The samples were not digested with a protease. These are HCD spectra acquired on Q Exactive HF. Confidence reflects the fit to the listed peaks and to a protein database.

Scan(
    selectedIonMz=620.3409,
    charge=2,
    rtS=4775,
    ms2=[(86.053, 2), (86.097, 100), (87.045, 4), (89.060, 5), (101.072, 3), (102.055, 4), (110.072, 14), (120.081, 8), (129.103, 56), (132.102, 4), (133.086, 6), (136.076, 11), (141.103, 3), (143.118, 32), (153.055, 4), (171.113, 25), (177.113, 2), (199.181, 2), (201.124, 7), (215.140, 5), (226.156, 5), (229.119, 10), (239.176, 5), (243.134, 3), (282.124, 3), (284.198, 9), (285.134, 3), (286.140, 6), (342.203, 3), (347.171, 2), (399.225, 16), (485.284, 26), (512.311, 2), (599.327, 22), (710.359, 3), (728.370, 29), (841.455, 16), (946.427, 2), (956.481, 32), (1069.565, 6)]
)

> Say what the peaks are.
imm. L/I = 86.097, y8 = 956.481, a2 = 143.118, y6 = 728.370, y4 = 485.284, b2 = 171.113, y5 = 599.327, b4 = 399.225, y7 = 841.455, internal ID = 229.119, b3 = 284.198, internal ID-28 = 201.124, y9 = 1069.565, internal IE-28 = 215.140, imm. E = 102.055, internal IE = 243.134, y6-18 = 710.359, internal LID = 342.203, b5 = 512.311

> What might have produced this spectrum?
GLIDIENPNRV
Conf.: high

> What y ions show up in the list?
y4, y5, y6, y7, y8 and y9.

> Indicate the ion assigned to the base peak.
The ion imm. L/I accounts for m/z 86.097: the immonium ion of leucine or isoleucine.

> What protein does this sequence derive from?
28 kDa heat- and acid-stable phosphoprotein (PDAP1, Q13442), residues 79 to 89.